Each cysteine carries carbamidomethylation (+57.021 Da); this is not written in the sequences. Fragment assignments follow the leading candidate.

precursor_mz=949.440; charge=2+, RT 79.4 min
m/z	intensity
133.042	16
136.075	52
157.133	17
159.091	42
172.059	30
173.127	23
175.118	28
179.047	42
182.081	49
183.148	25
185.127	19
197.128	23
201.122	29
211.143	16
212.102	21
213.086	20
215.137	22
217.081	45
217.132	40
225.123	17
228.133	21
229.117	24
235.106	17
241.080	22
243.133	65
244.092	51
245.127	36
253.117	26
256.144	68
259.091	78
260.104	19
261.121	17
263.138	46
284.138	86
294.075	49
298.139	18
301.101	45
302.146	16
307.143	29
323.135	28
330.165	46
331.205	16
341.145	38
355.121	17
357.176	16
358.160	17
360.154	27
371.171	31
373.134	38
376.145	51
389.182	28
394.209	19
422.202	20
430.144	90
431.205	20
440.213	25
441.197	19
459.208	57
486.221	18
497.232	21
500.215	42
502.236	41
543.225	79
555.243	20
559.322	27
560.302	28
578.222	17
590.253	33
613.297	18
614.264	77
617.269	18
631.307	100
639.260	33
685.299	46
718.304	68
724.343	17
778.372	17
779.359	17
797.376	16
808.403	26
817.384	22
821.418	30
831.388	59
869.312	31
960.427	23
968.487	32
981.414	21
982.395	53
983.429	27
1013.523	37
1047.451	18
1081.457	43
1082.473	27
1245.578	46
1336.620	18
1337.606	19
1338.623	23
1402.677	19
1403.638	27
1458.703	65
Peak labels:
182.081  y1 +Y
253.117  y2 +A
217.081  b2 +TD
330.165  b3 +L
459.208  b4 +E
590.253  b5 +M
718.304  b6 +Q
831.388  b7 +I
960.427  b8 +E
1047.451  b9 +S
1403.638  b12 +LNE
235.106  y2-H2O
441.197  b4-H2O
136.075  imm. Y
Assignment: TDLEMQIESLNEELAY 99%
Mods: none
Elemental formula: C81H128N18O32S
Theoretical neutral mass: 1896.8663 Da
Backbone bonds with an ion: 11 of 15
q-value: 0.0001
Specificity: one end was not made by the enzyme

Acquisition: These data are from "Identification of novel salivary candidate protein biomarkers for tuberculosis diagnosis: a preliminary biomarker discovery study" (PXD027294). Taxon: Homo sapiens. Salivary proteins methanol/chloroform precipitated, FASP trypsin digestion, C18 desalting; nanoLC C18 (60 min 6-40% acetonitrile gradient) on Q Exactive Orbitrap, top-10 data-dependent acquisition, positive mode. The sample: material: saliva. Cleaved with trypsin. Spectra were recorded on Q Exactive using HCD fragmentation.